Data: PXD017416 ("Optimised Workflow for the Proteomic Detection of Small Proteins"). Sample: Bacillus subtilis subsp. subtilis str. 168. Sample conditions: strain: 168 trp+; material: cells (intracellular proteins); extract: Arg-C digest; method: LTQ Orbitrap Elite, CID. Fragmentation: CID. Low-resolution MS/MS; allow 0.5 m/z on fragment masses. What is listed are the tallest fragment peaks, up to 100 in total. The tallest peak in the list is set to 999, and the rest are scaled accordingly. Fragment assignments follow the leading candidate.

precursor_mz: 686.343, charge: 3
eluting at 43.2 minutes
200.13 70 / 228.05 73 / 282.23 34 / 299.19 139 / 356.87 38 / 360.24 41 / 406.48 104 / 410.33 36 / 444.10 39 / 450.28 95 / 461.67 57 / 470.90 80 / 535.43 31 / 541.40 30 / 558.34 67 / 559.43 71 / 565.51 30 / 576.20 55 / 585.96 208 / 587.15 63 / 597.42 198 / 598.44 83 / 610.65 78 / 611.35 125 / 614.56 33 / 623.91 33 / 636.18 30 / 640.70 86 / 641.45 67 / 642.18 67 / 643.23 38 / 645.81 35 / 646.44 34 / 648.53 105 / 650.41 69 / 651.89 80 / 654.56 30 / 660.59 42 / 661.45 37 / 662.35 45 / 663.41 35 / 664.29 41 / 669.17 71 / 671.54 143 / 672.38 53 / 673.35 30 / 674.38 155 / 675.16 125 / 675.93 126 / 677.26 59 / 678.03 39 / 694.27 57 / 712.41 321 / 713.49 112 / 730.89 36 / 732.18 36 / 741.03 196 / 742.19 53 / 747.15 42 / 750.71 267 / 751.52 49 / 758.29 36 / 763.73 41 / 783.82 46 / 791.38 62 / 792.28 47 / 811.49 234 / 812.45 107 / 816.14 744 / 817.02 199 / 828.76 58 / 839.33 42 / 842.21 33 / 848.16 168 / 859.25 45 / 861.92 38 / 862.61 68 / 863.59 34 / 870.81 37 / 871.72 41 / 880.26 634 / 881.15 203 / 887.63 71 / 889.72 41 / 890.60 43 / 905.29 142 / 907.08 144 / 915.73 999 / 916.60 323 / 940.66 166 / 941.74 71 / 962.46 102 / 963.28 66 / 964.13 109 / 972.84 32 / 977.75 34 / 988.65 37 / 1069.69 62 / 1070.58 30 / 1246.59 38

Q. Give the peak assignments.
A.
282.23 b3-NH3
299.19 b3
406.48 y6 2+
410.33 b4-NH3
450.28 y3
535.43 y8 2+
558.34 b5
559.43 b10 2+
585.96 y9 2+
597.42 y4
598.44 y4 M+1
623.91 b11 2+
648.53 y16 3+
650.41 y10 2+
671.54 b6
672.38 b6 M+1
712.41 y5
713.49 y5 M+1
730.89 b13 2+
750.71 y12 2+
811.49 y6
812.45 y6 M+1
816.14 y13 2+
880.26 y14 2+
887.63 b8
915.73 y15 2+
940.66 y7
941.74 y7 M+1
988.65 b9
1069.69 y8
1070.58 y8 M+1
1246.59 b11

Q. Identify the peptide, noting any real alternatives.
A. NLAKMISETEEVDFFKR
Probability correct: 0.99

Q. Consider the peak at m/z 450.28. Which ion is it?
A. The peak at m/z 450.28 comes from y3, that is, the last 3 residues (FKR), charge 1+.